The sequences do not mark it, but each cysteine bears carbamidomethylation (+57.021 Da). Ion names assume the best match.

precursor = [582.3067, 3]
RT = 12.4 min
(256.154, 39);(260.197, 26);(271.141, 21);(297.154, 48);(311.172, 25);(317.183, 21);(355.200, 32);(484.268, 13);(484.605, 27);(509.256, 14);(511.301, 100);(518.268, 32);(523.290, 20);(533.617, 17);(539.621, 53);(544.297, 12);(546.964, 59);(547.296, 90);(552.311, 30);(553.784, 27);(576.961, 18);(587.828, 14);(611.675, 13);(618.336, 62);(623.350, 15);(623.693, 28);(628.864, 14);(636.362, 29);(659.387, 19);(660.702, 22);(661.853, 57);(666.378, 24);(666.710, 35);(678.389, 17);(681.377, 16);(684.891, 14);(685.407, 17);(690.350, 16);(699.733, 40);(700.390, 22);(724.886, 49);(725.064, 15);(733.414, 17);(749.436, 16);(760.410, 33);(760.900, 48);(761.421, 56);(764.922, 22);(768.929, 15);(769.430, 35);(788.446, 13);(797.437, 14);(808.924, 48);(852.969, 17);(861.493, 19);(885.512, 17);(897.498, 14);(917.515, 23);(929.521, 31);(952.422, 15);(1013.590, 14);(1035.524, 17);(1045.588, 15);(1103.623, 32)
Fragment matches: 256.154 [y(5)^2], 297.154 [b(4)], 509.256 [b(12)-NH3^2], 511.301 [y(5)], 539.621 [y(17)^3], 681.377 [y(14)^2], 724.886 [y(15)^2], 760.410 [y(16)^2], 808.924 [y(17)^2]
Best match: GAPASARPAPASEAPAARP (60%); else other (40%)
Observed mass: 1743.898 Da

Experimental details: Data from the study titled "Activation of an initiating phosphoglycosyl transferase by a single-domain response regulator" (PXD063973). Species of origin: Myxococcus xanthus DK 1622. Recorded for this sample: strain: DK1622 background; material: cells. The digesting enzyme was trypsin. Instrument: Orbitrap Exploris 480 (fragmentation by HCD).